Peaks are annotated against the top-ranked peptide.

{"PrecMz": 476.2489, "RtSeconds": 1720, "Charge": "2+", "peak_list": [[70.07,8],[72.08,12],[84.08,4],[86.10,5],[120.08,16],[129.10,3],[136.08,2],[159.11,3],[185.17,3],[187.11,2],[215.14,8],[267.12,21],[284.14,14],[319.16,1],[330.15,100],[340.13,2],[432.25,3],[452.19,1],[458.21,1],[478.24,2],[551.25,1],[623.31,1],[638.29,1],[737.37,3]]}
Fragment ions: 215.14 (y2) | 187.11 (b2) | 623.31 (b6) | 737.37 (b7) | 159.11 (a2) | 70.07 (imm. P) | 72.08 (imm. V)
Top hit: VSVAHENPV (prob. 90%)
Mods: none
Mass error: +1.2 ppm
Bond coverage: 3 of 8
Protein's organism: Plasmodium falciparum
Measured neutral mass: 950.483 Da
Residues the ladder does not order: V1-S2, V3-E6, P8-V9

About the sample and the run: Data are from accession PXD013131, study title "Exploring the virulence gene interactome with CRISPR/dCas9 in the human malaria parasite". Source species: Plasmodium falciparum 3D7. Experimental condition: strain: 3D7. Cleavage enzyme: trypsin. MS instrument: Q Exactive HF-X | fragmentation: HCD.